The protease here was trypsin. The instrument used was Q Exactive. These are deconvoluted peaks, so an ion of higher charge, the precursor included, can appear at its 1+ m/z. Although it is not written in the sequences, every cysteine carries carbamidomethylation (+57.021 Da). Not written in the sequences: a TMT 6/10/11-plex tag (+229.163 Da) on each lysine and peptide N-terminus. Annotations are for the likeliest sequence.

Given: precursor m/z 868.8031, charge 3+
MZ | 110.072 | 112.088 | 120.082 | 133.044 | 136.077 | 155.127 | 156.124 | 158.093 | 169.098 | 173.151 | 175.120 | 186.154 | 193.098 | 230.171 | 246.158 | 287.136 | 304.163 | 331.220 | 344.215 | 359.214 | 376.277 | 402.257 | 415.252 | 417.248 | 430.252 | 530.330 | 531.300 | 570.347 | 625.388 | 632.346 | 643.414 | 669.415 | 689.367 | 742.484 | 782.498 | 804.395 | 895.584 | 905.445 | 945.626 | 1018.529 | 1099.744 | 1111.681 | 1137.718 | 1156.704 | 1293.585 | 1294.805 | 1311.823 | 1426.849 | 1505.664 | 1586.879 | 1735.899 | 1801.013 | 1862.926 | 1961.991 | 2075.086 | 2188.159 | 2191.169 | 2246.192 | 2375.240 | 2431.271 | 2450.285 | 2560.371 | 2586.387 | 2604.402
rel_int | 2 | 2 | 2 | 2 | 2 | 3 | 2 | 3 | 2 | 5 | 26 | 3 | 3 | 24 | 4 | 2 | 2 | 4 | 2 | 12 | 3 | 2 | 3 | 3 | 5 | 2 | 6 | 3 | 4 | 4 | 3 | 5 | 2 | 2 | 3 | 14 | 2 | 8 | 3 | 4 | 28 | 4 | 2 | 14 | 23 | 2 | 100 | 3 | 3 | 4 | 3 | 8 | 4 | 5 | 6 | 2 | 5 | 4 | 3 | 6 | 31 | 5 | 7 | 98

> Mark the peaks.
y1 175.120 | y2 304.163 | y3 417.248 | y4 530.330 | y5 643.414 | y6 742.484 | y7 1099.744 | y9 1311.823 | y10 1426.849 | y11 1586.879 | y13 1801.013 | y18 2246.192 | b1 359.214 | b2 430.252 | b3 531.300 | b4 632.346 | b5 689.367 | b6 804.395 | b7 905.445 | b8 1018.529 | b10 1293.585 | b12 1505.664 | b13 1862.926 | b14 1961.991 | b15 2075.086 | b16 2188.159 | y1-NH3 158.093 | y2-NH3 287.136 | y9-NH3 1294.805 | a1 331.220 | a2 402.257 | p 2604.402 | internal PDK 570.347 | internal PDKV 669.415 | internal PDKVI 782.498 | internal PDKVII 895.584 | imm(R-NH3) 112.088 | imm(C(cam)) 133.044 | whole tag 230.171

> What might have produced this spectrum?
{"EATTGDTLCDPDKVIILER": "confident"}

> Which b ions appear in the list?
b1, b2, b3, b4, b5, b6, b7, b8, b10, b12, b13, b14, b15 and b16.

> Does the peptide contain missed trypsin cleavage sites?
The chain stayed uncut after K13, which makes 1.

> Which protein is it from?
Elongation factor G (fusA, A0A1K0ISR6), residues 388 to 406.

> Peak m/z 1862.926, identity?
m/z 1862.926 is identified as b13, representing the first 13 residues (EATTGDTLCDPDK), charge 1+.